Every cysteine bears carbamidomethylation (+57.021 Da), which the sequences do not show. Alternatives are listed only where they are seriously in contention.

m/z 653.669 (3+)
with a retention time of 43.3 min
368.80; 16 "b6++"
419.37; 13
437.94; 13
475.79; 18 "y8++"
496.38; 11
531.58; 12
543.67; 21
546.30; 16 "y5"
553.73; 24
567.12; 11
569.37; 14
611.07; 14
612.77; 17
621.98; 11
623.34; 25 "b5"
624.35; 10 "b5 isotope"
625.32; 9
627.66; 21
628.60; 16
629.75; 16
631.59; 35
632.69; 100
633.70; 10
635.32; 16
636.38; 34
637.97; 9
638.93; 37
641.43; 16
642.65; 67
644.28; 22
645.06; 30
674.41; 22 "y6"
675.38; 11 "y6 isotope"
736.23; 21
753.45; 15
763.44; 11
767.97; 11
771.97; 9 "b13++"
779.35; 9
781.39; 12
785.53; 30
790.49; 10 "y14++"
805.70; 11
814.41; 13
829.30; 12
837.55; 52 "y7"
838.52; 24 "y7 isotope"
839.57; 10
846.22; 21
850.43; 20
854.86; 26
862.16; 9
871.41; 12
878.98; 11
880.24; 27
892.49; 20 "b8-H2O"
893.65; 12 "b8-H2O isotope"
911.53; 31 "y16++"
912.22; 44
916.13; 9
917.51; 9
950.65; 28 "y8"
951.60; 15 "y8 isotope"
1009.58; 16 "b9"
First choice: HNQENISSVLYKENVGK
Match probability: 99%
Calculated mass: 1957.9858 Da
Explained intensity: 26%
Bond coverage: 9 of 16
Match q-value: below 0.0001
Protein: Nebulin (Neb, A0A571BF58)
Species: Mus musculus
Order taken from the database: N2-Q3, E4-N5, S7-V9, N14-K17

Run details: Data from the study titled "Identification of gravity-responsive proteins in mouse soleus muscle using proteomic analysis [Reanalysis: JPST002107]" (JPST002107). The sample material stems from Mus musculus. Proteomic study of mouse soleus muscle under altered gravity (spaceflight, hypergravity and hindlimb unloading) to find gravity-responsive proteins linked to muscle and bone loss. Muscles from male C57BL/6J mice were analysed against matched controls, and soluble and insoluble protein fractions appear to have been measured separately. Experimental condition: strain: C57BL/6J; material: soleus muscle; treatment: hypergravity. The digesting enzyme was trypsin. Spectra from LTQ Orbitrap Elite. The fragment scans are low resolution (about ±0.5 m/z).